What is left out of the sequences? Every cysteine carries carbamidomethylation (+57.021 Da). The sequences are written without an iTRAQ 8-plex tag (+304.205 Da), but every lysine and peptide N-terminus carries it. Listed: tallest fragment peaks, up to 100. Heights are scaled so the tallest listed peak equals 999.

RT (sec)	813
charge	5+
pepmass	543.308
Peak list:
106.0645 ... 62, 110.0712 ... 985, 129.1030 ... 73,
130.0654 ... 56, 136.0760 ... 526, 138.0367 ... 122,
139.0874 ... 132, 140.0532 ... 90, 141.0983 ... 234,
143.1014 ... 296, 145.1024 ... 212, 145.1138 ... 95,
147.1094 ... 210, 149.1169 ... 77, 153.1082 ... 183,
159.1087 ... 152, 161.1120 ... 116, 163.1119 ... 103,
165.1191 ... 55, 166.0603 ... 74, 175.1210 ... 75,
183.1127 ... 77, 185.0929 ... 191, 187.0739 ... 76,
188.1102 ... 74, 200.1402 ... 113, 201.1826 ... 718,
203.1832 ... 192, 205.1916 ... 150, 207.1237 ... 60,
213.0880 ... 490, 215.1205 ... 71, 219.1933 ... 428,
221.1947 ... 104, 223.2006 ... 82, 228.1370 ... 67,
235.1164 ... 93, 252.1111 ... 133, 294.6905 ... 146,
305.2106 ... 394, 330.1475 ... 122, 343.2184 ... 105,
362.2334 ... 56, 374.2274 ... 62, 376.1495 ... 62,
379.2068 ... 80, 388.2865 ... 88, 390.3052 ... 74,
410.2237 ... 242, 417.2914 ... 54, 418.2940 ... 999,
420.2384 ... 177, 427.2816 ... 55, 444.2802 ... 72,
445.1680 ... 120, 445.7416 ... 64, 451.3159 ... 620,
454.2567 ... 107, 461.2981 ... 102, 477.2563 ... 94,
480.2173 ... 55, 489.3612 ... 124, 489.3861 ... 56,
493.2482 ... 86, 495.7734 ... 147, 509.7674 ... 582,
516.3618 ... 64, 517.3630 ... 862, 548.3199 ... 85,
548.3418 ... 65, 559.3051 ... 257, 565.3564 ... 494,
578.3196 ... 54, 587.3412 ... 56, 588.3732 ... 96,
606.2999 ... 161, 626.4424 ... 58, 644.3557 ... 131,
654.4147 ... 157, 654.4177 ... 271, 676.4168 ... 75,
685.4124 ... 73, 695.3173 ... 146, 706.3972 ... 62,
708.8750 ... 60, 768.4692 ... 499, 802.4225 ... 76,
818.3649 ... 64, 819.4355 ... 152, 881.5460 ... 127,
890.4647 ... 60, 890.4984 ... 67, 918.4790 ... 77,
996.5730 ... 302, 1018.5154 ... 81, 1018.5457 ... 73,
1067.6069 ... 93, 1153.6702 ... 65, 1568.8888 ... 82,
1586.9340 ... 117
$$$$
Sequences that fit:
- LVHNIDASKPDYSVNK | 99%
Modifications: only the fixed ones
Elemental formula: C100[13C]21H198N31[15N]3O35
Calculated mass: 2711.5374 Da
Matched intensity: 38%
Cleavages seen: 10 of 15
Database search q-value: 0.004
Order not shown by the fragments: S8-K9, P10-V14
Fragment matches: 418.2940: b1, 110.0712: imm. H, 517.3630: b2, 451.3159: y1, 136.0760: imm. Y, 768.4692: b4, 565.3564: y2, 305.2106: whole tag, 996.5730: b6, 654.4177: b3, 881.5460: b5, 489.3612: a2, 1586.9340: b9, 1067.6069: b7, 376.1495: internal PDY, 706.3972: internal DASK, 480.2173: internal HNID

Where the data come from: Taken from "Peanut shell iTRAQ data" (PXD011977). The sample analysed here came from Arachis hypogaea. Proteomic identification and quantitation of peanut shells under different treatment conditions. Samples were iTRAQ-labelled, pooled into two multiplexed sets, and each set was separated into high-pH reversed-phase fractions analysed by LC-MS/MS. The sample: run type: fraction series; material: shell; extract: high-pH reversed-phase peptide fraction; itraq channels: mixed treatment conditions. Peptides were produced with trypsin as the protease. The mass spectrometer used for acquisition was TripleTOF 5600.